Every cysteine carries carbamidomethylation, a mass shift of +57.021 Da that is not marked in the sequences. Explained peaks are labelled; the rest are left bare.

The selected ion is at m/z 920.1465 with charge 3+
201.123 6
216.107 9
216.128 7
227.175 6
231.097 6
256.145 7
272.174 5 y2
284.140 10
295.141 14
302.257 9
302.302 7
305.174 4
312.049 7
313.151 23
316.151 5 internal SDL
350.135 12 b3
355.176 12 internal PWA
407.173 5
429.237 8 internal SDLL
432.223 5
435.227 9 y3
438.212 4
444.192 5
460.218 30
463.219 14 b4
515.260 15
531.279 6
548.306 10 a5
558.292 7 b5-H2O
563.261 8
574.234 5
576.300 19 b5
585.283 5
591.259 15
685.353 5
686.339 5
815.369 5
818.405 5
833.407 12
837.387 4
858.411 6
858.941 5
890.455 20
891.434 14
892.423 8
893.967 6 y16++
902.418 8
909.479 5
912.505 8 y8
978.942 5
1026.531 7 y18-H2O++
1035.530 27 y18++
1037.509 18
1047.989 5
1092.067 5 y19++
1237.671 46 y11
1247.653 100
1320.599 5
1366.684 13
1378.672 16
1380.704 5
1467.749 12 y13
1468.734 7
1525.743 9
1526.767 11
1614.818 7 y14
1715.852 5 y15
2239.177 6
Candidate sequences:
#1 FSDLLIPWATFTEPEVAHVGLYPR (0.99)
Calculated monoisotopic mass: 2757.4166 Da
Matched intensity: 30%
Cleavages seen: 12 of 23
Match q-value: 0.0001
Protein's organism: Ectocarpus siliculosus
Measured neutral mass: 2757.418 Da
Order taken from the database: F1-D3, P7-W8, T12-E13, P14-V16, A17-L21, P23-R24

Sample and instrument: Species of origin: Ectocarpus siliculosus. Peptides were produced with trypsin as the protease. The instrument in this experiment was Q Exactive HF-X; ions were fragmented by HCD.